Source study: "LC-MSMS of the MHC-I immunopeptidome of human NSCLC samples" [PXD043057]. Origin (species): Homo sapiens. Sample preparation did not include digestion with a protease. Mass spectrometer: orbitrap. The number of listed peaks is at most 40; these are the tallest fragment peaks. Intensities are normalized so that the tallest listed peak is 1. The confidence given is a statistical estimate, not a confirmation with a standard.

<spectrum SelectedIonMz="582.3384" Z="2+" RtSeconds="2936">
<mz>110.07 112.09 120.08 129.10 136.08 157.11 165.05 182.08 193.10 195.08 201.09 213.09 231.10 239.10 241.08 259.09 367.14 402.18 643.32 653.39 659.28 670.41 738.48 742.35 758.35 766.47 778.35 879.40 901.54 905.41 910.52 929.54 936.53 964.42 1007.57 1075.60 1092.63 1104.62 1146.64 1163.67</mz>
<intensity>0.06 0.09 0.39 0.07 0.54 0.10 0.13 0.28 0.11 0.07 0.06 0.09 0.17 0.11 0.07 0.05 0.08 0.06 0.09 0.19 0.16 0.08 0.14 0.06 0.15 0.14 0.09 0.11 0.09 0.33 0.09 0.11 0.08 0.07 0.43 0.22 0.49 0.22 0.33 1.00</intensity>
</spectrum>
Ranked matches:
  RPFLRIYQA (confidence 0.90)
Modified residues: none
Molecular formula: C55H86N16O12
Theoretical neutral mass: 1162.6611 Da
Mass error: +1.0 ppm
Share of listed intensity explained: 43%
Protein match: Tensin-1 (TNS1, Q9HBL0)
Residues: 329-337
Stretches of unproven order: F3-R5, I6-A9
Assigned peaks: imm. R-NH3 at 112.09, imm. F at 120.08, imm. Y at 136.08, y2-NH3 at 201.09, b5-NH3 at 653.39, b5 at 670.41, b6-NH3 at 766.47, y7 at 910.52, b7-NH3 at 929.54, y8 at 1007.57, precursor at 1163.67